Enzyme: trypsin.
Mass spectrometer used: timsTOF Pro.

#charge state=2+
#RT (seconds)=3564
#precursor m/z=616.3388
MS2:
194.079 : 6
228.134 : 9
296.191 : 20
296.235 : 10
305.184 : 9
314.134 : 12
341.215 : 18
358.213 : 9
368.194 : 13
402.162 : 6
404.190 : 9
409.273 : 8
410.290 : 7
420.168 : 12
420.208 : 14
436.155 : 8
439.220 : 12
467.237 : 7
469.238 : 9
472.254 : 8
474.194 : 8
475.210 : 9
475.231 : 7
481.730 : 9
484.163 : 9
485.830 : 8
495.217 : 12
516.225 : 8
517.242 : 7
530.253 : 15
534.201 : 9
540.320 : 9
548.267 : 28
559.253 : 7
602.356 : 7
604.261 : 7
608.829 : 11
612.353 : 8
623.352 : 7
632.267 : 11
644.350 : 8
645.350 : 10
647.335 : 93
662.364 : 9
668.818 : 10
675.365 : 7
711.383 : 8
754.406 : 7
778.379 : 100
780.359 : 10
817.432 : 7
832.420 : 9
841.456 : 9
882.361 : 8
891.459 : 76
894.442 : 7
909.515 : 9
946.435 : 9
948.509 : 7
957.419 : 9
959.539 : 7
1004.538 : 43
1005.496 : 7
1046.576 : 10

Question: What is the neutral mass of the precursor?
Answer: Multiplying (m/z − 1.00728) by 2 gives a neutral mass of 1230.663 Da.

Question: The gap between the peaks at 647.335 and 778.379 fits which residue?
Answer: Peak-to-peak difference 131.044; matches methionine (M), residue mass 131.040.

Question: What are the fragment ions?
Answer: 305.184: y3 +ASK; 420.208: y4 +D; 548.267: y5 +Q; 647.335: y6 +V; 778.379: y7 +M; 891.459: y8 +L; 1004.538: y9 +L; 228.134: b2 +LN; 341.215: b3 +L; 530.253: y5-H2O; 358.213: LLM internal; 402.162: QDAS internal

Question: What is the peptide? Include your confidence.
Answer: LNLLMVQDASK - 99%

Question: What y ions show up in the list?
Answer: y3, y4, y5, y6, y7, y8 and y9.

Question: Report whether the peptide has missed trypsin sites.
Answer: The peptide contains none.

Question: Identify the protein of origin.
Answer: Uncharacterized protein LOC113114360 isoform X1 (LOC113114360, A0A6P6QUI8, Carassius auratus), residues 718 to 728; number of other genes with the same peptide: 1.